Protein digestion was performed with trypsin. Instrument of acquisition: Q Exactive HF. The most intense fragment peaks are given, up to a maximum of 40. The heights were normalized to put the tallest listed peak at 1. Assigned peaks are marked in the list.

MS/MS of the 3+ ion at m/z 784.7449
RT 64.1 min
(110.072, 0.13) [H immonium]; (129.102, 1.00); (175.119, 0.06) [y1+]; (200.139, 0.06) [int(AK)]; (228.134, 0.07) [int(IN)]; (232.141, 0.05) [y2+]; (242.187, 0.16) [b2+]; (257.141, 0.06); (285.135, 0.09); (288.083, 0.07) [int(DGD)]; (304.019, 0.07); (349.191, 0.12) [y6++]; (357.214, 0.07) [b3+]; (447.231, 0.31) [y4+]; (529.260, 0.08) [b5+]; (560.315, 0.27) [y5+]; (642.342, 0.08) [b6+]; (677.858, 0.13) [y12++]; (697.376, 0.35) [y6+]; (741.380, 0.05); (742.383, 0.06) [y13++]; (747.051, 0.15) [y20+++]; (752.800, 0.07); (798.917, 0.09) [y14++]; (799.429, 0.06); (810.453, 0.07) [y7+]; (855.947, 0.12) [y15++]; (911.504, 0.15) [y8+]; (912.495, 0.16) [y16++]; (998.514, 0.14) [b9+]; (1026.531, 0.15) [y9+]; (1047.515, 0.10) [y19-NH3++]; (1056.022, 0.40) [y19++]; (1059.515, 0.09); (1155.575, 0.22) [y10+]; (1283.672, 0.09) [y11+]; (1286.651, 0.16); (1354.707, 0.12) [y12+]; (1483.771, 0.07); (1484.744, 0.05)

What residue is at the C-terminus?
Arginine, R.

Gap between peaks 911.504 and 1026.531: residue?
Gap of 115.027 observed, consistent with residue mass 115.027 for aspartate (D).

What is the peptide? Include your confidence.
LKDGDINLEAKEDTLHISQGR (confident)